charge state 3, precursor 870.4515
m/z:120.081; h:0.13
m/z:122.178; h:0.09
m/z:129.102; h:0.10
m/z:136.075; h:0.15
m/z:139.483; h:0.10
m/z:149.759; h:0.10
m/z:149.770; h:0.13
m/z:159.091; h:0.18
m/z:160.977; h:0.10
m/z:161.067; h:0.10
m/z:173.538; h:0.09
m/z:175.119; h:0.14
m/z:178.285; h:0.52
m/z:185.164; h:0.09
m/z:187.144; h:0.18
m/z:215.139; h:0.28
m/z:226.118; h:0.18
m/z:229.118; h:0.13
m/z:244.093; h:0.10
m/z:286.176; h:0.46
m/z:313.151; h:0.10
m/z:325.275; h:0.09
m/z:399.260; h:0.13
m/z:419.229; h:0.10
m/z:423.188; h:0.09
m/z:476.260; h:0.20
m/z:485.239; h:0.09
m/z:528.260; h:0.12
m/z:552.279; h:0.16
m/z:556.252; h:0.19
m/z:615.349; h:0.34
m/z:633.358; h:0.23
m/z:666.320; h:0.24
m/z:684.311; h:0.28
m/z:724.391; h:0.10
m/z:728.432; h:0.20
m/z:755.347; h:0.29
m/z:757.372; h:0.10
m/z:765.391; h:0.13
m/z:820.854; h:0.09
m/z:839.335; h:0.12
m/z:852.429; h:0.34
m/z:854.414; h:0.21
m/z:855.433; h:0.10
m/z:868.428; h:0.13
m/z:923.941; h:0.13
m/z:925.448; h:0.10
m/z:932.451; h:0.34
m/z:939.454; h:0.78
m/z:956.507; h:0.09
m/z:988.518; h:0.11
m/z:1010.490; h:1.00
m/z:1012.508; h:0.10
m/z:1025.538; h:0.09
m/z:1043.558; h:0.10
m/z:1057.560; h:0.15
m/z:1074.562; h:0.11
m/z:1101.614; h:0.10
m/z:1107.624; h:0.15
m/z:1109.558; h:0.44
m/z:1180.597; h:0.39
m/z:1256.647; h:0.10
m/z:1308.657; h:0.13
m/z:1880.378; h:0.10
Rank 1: TLALYALPQSGWQAVASSVNTEFR
Match probability: 99%
Mods: none
Elemental formula: C118H181N31O36
Calculated mass: 2608.3286 Da
Matched intensity: 61%
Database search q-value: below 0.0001
Source protein: E3 ubiquitin-protein ligase TM129 (TMEM129, A0AVI4)
Species: Homo sapiens
Observed mass: 2608.333 Da
Residues whose order the peaks leave open: T1-L2, Y5-A6, P8-W12, E22-F23
What each peak is: 175.119 y1, 226.118 y3²⁺, 552.279 y4, 666.320 y5, 765.391 y6, 852.429 y7, 939.454 y8, 1010.490 y9, 1109.558 y10, 1180.597 y11, 1308.657 y12, 932.451 y17²⁺, 215.139 b2, 286.176 b3, 399.260 b4, 633.358 b6, 923.941 y17-NH3²⁺, 615.349 b6-H2O, 728.432 b7-H2O, 187.144 a2, 313.151 int(PQS), 419.229 int(ALYA), 556.252 int(PQSGW), 684.311 int(PQSGWQ), 120.081 immonium F, 136.075 immonium Y, 159.091 immonium W

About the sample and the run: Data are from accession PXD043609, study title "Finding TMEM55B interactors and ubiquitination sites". Source organism: Homo sapiens. The study asks how the lysosomal protein TMEM55B coordinates cellular responses to oxidative stress. GFP-tagged TMEM55B (wild type or the PPXY-motif mutant P66A) was immunoprecipitated from U2OS cells treated with or without sodium arsenite, and the interactors and ubiquitination sites of TMEM55B were identified by mass spectrometry. Recorded for this sample: strain: U2OS; material: cells; genotype: overexpression of TMEM55B-GFP; extract: GFP immunoprecipitation, gel bands. The enzyme used for digestion was trypsin. The spectra come from Orbitrap Fusion Lumos, and fragmentation was by HCD.